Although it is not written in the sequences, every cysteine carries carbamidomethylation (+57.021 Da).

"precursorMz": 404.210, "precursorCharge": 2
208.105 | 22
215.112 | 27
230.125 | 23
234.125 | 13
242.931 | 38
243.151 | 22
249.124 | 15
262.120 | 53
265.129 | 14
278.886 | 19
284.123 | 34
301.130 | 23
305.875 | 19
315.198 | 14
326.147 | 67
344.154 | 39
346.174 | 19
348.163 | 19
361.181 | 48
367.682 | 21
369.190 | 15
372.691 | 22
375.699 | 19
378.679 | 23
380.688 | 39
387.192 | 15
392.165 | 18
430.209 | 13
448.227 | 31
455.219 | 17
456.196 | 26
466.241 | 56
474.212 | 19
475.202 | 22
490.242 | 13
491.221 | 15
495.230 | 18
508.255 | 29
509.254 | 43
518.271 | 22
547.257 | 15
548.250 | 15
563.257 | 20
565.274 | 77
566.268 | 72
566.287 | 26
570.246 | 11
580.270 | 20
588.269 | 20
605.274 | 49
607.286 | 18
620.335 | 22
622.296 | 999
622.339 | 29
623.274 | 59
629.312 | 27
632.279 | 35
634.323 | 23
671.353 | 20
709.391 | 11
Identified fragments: 361.181 (y3 +EGR), 508.255 (y4 +F), 565.274 (y5 +G), 622.296 (y6 +G), 375.699 (y7++ +K), 215.112 (y2-NH3), 344.154 (y3-NH3), 490.242 (y4-H2O), 491.221 (y4-NH3), 548.250 (y5-NH3), 605.274 (y6-NH3), 430.209 (b5-NH3), 262.120 (GGF internal)
Possible sequences:
* GKGGFEGR [almost certain]
Modifications: none
Molecular formula: C34H54N12O11
Cleavages seen: 5 of 7
Species: Brucella abortus
Measured neutral mass: 806.405 Da
Stretches of unproven order: E6-R8

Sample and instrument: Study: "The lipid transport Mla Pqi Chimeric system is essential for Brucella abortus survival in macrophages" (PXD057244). Source organism: Brucella abortus. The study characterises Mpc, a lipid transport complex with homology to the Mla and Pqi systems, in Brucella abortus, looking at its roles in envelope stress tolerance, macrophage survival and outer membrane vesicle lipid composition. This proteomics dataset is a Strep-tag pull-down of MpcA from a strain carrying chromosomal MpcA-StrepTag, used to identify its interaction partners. Enzymatic digestion was performed using trypsin. The spectra were recorded on timsTOF Pro.